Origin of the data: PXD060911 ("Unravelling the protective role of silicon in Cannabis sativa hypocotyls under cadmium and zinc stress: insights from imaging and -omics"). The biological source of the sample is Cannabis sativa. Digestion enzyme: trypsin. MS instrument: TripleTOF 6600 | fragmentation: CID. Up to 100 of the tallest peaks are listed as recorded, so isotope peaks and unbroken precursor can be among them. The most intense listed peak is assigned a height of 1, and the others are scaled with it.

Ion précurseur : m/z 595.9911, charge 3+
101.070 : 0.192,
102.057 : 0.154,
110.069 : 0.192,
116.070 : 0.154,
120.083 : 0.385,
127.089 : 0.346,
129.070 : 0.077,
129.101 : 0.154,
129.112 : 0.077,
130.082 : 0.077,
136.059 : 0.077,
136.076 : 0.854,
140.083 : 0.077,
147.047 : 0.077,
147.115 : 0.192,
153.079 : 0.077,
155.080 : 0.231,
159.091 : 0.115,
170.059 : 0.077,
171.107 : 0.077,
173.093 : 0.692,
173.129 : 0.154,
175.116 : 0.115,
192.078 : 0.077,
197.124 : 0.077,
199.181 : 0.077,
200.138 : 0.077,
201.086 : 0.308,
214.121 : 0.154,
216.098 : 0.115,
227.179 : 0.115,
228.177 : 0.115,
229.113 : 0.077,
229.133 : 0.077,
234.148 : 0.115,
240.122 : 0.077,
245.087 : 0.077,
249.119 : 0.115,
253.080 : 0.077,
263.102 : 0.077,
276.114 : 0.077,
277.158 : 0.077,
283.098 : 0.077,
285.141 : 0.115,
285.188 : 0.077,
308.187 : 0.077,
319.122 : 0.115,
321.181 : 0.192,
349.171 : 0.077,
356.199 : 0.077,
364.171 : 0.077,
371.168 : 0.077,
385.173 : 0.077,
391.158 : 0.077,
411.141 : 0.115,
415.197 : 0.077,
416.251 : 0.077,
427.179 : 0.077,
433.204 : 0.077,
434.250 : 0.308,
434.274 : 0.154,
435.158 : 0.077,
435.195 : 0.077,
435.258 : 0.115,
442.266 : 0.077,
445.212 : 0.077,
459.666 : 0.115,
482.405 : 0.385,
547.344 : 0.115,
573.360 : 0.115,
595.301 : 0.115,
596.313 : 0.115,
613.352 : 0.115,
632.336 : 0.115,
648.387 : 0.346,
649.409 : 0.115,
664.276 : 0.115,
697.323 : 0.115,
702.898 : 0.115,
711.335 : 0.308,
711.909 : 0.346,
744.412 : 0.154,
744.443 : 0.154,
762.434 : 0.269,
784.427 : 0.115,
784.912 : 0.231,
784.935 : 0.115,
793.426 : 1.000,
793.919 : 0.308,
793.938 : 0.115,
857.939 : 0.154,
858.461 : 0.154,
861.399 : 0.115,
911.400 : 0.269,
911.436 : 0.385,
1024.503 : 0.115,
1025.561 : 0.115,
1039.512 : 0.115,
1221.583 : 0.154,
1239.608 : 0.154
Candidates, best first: {"AEYLRYDLNTIISSK": 0.99}
Modified residues: none
Formula: C80H128N20O26
Precursor mass error: +11.5 ppm
Matched intensity: 42%
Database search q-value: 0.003
Residues the ladder does not order: L4-D7
Interpreted peaks:
ion	m/z
y1-H2O	129.101
Imm-R	129.112
Imm-Y	136.076
y1	147.115
a2	173.093
b2	201.086
y2	234.148
y3	321.181
y4-H2O	416.251
internal RYD	435.195
internal LNTI	442.266
y5	547.344
y6	648.387
y12-H2O²⁺	702.898
y12²⁺	711.909
y7-H2O	744.412
y7	762.434
y13-H2O²⁺	784.427
y13-NH3²⁺	784.912
y13-H2O²⁺ 13C	784.935
y13²⁺	793.426
y14²⁺	857.939
b7	911.436
b8	1024.503
b10-H2O	1221.583
b10	1239.608